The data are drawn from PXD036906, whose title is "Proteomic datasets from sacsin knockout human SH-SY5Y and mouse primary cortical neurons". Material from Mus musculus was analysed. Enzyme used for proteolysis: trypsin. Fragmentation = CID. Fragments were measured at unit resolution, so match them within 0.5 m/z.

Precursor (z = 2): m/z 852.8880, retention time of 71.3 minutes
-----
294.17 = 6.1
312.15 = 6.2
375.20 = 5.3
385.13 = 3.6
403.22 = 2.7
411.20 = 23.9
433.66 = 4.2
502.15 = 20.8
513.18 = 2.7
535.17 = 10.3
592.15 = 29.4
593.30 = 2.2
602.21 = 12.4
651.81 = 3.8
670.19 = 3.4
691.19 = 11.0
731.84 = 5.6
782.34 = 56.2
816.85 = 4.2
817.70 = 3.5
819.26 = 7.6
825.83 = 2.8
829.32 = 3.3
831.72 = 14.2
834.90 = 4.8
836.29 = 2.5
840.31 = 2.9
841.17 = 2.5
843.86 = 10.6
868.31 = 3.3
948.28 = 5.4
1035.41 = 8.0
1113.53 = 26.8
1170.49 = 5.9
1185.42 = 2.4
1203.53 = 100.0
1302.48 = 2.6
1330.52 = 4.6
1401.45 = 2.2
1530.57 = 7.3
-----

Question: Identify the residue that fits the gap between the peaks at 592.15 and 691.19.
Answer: That is a gap of 99.04, so it matches valine (V) (residue mass 99.07).

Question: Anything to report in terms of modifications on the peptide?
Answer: Yes. Mods: acetylation on the N-terminus, carbamidomethylation on C3 and carbamidomethylation on C12.

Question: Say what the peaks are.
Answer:
| m/z | ion |
|---|---|
| 535.17 | y4 |
| 592.15 | y5 +G |
| 691.19 | y6 +V |
| 819.26 | y7 +Q |
| 948.28 | y8 +E |
| 1035.41 | y9 +S |
| 1203.53 | y11 +PA |
| 602.21 | y11^2 |
| 651.81 | y12^2 +V |
| 731.84 | y13^2 +C[+57.0215] |
| 782.34 | y14^2 +T |
| 403.22 | b3 +[+42.0106]-VTC[+57.0215] |
| 502.15 | b4 +V |
| 670.19 | b6 +PA |
| 1113.53 | b10 |
| 1170.49 | b11 +G |
| 1330.52 | b12 +C[+57.0215] |
| 1401.45 | b13 +A |
| 1530.57 | b14 +E |
| 1185.42 | y11-H2O |
| 385.13 | b3-H2O |
| 868.31 | b8-H2O |
| 843.86 | parent-H2O^2 |
| 593.30 | y5 isotope |

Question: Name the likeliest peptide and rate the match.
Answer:
1) [+42.0106]-VTC[+57.0215]VPASEQVGC[+57.0215]AER: 99%

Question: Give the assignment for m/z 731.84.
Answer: m/z: 731.84 | Ion: y13^2 | Description: the last 13 residues (CVPASEQVGCAER), charge 2+

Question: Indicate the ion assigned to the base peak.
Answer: m/z 1203.53 is y11: the last 11 residues (PASEQVGCAER), charge 1+.

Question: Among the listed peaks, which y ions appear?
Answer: y4, y5, y6, y7, y8, y9, y11, y12, y13 and y14.